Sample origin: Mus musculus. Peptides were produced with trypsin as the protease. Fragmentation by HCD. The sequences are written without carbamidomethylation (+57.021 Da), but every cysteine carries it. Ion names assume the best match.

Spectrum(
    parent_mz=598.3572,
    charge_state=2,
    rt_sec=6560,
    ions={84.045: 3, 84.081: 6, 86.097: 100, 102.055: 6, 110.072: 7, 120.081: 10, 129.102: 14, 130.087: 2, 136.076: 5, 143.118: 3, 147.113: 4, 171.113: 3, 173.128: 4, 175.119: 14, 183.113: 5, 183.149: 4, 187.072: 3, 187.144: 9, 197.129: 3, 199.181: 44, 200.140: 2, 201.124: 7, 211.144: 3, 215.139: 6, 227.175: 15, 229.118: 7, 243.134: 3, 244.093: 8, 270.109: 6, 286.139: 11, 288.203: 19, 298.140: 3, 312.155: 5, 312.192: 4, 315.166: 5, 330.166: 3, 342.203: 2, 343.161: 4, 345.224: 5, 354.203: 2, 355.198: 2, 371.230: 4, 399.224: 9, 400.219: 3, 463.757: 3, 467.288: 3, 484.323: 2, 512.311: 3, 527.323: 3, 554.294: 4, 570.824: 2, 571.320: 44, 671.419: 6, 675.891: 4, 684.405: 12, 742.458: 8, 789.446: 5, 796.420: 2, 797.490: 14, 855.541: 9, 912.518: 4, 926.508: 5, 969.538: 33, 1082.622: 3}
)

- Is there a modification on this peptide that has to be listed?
  No, none to report.

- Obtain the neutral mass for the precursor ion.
  (m/z − 1.00728) × 2 = 1194.700 Da.

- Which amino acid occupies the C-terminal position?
  R (arginine).

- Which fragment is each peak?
  84.05  imm E-H2O
86.10  imm L/I
102.06  imm E
143.12  int. LG-CO
171.11  int. LG
175.12  y1
183.15  int. LP-CO
199.18  a2
201.12  int. DL-CO
211.14  int. LP
227.18  b2
229.12  int. DL
286.14  int. LGD
298.14  int. PEA
342.20  int. DLL
345.22  y3
371.23  a4
399.22  b4
512.31  b5
554.29  y5-NH3
571.32  y5
684.41  y6
797.49  y7
912.52  y8
969.54  y9
1082.62  y10

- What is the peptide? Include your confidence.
  LLGDLLPEAVR
Match confidence: very strong

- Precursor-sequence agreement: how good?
  The m/z calculates to 598.3559, so the error is +2.2 ppm.

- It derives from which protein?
  Probable E3 ubiquitin-protein ligase IRF2BPL (Irf2bpl, Q8K3X4), residues 452 to 462.

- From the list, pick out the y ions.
  y1, y3, y5, y6, y7, y8, y9 and y10.